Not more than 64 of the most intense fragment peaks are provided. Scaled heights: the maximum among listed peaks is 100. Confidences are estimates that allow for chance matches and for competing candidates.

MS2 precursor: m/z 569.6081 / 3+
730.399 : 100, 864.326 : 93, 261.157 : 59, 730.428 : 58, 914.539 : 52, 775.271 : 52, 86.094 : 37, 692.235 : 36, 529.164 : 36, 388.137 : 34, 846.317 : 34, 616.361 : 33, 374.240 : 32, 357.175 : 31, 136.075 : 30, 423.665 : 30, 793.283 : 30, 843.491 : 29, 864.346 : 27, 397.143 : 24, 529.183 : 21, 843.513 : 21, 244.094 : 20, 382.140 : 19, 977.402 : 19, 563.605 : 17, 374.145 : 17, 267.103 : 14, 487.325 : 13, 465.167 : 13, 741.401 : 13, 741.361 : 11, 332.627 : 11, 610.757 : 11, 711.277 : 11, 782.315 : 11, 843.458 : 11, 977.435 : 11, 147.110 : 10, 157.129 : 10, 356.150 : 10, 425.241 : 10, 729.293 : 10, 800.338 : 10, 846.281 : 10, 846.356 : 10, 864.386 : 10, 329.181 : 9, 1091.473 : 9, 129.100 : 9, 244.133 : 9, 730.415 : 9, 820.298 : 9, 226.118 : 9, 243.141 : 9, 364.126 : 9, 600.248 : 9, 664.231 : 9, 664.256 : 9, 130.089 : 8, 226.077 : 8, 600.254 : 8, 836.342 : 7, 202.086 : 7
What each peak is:
* 261.157 = y2
* 374.240 = y3
* 487.325 = y4
* 616.361 = y5
* 730.415 = y6
* 843.491 = y7
* 914.539 = y8
* 382.140 = b3
* 529.164 = b4
* 692.235 = b5
* 793.283 = b6
* 397.143 = b6++
* 864.326 = b7
* 977.402 = b8
* 610.757 = b10++
* 244.133 = y2-NH3
* 364.126 = b3-H2O
* 775.271 = b6-H2O
* 388.137 = b6-H2O++
* 846.317 = b7-H2O
* 423.665 = b7-H2O++
* 563.605 = precursor-H2O+++
* 244.094 = int. NE
* 357.175 = int. INE
* 86.094 = imm(L/I)
* 136.075 = imm(Y)
Matches: {"HEDM(+15.99)YTAINELINK": 0.99}
Modified residues: oxidation on M4 | Calculated mass: 1705.7981 Da | Bond coverage: 10 of 13 | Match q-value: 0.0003 | From protein: Ribosome-associated factor Y (yfiA, P0AD51) | Location: 67-80 | Species: Escherichia coli | Order not shown by the fragments: H1-D3, N13-K14

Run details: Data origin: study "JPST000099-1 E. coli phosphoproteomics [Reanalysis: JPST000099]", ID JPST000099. The origin of the sample is Escherichia coli. The protein sample was treated with trypsin for digestion. Acquired on TripleTOF 5600.